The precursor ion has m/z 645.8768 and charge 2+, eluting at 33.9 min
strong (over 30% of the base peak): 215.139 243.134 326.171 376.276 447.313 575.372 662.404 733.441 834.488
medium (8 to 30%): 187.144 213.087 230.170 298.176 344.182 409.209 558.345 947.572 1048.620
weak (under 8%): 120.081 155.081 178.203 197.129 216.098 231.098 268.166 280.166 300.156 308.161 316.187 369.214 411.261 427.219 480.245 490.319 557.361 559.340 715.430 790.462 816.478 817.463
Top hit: LETLTASQAK(tmt)
Estimated probability: 0.99
Modified residues: a TMT 6/10/11-plex tag on K10
Molecular formula: C53[13C]4H100N13[15N]O19
Mass error: -0.3 ppm
Bonds covered: 8 of 9
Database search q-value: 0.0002
From protein: Acyl-CoA-binding domain-containing protein 5 (Acbd5, Q5XG73)
Location: 447-456
Protein's organism: Mus musculus
Peak identities: 662.404 y4, 834.488 y6, 733.441 y5, 447.313 y2, 376.276 y1, 243.134 b2, 215.139 a2, 326.171 b3-H2O, 575.372 y3, 344.182 b3, 230.170 whole tag, 558.345 y3-NH3, 947.572 y7, 1048.620 y8, 213.087 internal ET-H2O, 316.187 a3, 816.478 y6-H2O, 715.430 y5-H2O, 231.098 internal ET, 817.463 y6-NH3, 557.361 y3-H2O, 216.098 internal SQ

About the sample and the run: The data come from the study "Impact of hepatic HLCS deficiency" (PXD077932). The material is from Mus musculus. Sample conditions: run type: fraction series; material: liver; genotype: Hlcs floxed; time: 24 h fasted; tmt mix: eGFP-injected control and iCre-injected Hlcs liver knockout; fraction: 19. Digestion: trypsin. Mass spectrometer: Orbitrap Fusion Lumos. Fragmentation method: HCD.